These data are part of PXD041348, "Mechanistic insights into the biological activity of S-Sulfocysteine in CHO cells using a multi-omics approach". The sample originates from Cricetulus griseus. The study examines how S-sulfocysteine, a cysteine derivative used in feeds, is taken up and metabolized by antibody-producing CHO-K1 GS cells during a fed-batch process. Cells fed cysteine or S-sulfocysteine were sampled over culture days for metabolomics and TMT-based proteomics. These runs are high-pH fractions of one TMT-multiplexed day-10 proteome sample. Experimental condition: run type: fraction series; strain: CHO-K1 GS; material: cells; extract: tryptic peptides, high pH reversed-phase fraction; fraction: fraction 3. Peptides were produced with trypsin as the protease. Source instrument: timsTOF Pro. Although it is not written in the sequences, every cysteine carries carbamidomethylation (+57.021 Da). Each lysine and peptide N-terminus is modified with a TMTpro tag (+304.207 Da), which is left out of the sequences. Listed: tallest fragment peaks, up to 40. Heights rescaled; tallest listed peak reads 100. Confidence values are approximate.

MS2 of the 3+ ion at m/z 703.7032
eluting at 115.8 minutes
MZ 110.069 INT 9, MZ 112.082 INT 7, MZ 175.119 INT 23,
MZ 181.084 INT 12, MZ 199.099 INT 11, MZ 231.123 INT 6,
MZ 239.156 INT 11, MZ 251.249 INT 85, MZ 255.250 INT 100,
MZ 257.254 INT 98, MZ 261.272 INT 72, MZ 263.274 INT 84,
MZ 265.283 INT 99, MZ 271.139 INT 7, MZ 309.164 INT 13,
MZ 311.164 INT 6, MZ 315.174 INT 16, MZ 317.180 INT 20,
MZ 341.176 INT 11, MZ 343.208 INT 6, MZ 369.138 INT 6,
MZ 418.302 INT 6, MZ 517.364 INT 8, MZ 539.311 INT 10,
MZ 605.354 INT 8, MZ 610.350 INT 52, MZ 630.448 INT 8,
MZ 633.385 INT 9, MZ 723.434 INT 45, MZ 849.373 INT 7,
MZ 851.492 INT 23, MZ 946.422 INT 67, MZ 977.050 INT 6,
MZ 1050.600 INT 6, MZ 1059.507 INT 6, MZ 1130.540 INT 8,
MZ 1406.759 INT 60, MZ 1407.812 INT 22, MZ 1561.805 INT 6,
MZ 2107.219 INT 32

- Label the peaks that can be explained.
  m/z 175.12: y1
m/z 849.37: y7
m/z 946.42: y8
m/z 1059.51: y9
m/z 1130.54: y10
m/z 539.31: b2
m/z 610.35: b3
m/z 723.43: b4
m/z 851.49: b5
m/z 1050.60: b7

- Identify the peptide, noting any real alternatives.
  FSALQQALPTENTDNR
Estimated confidence: 99%

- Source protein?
  Eukaryotic translation initiation factor 4 gamma 1 isoform 1 (H671_4g11665, A0A061I4T0), residues 1086 to 1101; it is shared, with other genes numbering 1.

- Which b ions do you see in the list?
  b2, b3, b4, b5 and b7.

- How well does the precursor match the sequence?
  We calculate m/z 703.7014, so the error is +2.6 ppm.